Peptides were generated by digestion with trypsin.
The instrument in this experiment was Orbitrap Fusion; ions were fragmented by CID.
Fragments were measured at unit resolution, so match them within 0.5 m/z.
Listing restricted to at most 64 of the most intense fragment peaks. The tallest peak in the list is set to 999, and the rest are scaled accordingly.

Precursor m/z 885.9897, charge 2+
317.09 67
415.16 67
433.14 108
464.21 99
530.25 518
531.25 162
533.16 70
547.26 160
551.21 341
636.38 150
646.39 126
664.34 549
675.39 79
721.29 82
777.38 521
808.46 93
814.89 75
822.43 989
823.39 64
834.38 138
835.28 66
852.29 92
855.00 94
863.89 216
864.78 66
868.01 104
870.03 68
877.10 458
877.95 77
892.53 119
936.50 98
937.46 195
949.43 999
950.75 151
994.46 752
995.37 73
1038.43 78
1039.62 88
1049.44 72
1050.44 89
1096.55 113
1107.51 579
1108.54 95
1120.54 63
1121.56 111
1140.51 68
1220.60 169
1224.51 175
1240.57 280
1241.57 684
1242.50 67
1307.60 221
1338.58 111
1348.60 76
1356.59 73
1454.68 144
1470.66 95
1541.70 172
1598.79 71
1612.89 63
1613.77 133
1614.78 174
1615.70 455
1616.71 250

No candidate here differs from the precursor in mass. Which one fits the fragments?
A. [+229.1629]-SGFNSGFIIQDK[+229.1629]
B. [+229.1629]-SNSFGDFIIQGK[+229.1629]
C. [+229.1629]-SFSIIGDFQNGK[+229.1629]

C ([+229.1629]-SFSIIGDFQNGK[+229.1629]). Ion matches (b and y): 4 for A, 5 for B and 20 for C.

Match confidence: confident
Peak identities: 317.09 [b1]; 415.16 [y2-H2O]; 433.14 [y2]; 464.21 [b2]; 530.25 [y3-NH3]; 531.25 [y3-NH3 isotope]; 533.16 [b3-H2O]; 547.26 [y3]; 551.21 [b3]; 636.38 [a4]; 646.39 [b4-H2O]; 664.34 [b4]; 675.39 [y4]; 777.38 [b5]; 822.43 [y5]; 823.39 [y5 isotope]; 834.38 [b6]; 835.28 [b6 isotope]; 877.10 [p-H2O++]; 937.46 [y6]; 949.43 [b7]; 994.46 [y7]; 995.37 [y7 isotope]; 1096.55 [b8]; 1107.51 [y8]; 1108.54 [y8 isotope]; 1220.60 [y9]; 1224.51 [b9]; 1307.60 [y10]; 1338.58 [b10]; 1454.68 [y11]